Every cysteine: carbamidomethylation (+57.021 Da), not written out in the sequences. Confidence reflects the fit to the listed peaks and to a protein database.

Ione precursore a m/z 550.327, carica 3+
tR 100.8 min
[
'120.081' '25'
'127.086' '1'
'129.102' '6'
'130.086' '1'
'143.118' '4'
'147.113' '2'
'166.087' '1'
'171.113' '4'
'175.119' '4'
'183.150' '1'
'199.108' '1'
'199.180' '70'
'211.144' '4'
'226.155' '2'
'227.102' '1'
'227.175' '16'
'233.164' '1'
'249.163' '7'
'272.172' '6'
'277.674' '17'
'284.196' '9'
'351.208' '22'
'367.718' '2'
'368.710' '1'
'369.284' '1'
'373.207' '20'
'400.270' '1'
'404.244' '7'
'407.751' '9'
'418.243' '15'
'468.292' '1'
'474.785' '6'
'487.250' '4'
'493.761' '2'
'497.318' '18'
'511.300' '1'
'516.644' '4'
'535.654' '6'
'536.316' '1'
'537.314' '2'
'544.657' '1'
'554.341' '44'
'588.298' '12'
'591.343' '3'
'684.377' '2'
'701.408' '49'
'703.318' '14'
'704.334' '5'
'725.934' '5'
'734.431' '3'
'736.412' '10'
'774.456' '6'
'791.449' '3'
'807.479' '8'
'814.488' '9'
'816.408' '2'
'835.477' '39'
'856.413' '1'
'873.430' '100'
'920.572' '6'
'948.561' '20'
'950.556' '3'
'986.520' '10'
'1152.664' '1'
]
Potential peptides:
1. TPLRPGGGVIFGPKPR (99%)
Modifications: none; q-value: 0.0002
Peak labels: 175.119 [y1] | 272.172 [y2] | 400.270 [y3] | 497.318 [y4] | 249.163 [y4++] | 554.341 [y5] | 277.674 [y5++] | 701.408 [y6] | 351.208 [y6++] | 814.488 [y7] | 407.751 [y7++] | 591.343 [y12++] | 725.934 [y14++] | 774.456 [y15++] | 516.644 [y15+++] | 199.108 [b2] | 468.292 [b4] | 736.412 [b8] | 368.710 [b8++] | 835.477 [b9] | 418.243 [b9++] | 948.561 [b10] | 474.785 [b10++] | 1152.664 [b12] | 537.314 [y5-NH3] | 684.377 [y6-NH3] | 171.113 [a2] | 284.196 [a3] | 807.479 [a9] | 920.572 [a10] | 544.657 [parent-NH3+++] | 183.150 [internal PL-CO] | 211.144 [internal PL] | 226.155 [internal PK] | 120.081 [F immonium]

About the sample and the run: Proteins were cut into peptides with trypsin. Run on Q Exactive, fragmented with HCD.